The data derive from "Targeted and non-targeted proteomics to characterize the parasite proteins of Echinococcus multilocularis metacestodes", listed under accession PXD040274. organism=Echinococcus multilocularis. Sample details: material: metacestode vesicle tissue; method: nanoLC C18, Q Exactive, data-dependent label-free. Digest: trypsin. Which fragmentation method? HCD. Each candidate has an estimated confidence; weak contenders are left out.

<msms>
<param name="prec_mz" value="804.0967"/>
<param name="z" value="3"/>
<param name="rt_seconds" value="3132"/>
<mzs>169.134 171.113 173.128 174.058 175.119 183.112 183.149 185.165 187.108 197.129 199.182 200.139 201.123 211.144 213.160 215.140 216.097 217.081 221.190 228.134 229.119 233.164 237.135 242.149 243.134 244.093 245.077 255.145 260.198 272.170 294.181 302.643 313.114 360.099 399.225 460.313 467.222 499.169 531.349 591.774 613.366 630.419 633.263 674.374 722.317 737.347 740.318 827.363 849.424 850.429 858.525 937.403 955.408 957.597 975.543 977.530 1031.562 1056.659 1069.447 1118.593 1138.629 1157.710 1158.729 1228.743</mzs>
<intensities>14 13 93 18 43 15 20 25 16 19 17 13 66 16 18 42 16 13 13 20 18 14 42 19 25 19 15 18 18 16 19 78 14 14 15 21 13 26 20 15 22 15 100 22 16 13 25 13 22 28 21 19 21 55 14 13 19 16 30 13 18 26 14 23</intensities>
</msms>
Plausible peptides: {"VHTEASDSQNLATVVDLVASLLK": 0.99}
PTMs: none; Calculated mass: 2409.2751 Da; Mass error: -2.8 ppm; Explained intensity: 28%; Bonds covered: 15 of 22; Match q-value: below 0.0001; Source protein: Ran GTPase activating protein 1 (EmuJ_000100600, A0A087VY63); Residues whose order the peaks leave open: V1-H2, T3-E4, A5-D7, D16-L17, S20-L21, L22-K23
Interpreted peaks: 260.198 -> y2 | 460.313 -> y4 | 531.349 -> y5 | 630.419 -> y6 | 858.525 -> y8 | 957.597 -> y9 | 1056.659 -> y10 | 1157.710 -> y11 | 1228.743 -> y12 | 237.135 -> b2 | 467.222 -> b4 | 740.318 -> b7 | 827.363 -> b8 | 955.408 -> b9 | 1069.447 -> b10 | 591.774 -> b11^2+ | 722.317 -> b7-18 | 937.403 -> b9-18 | 399.225 -> internal DLVA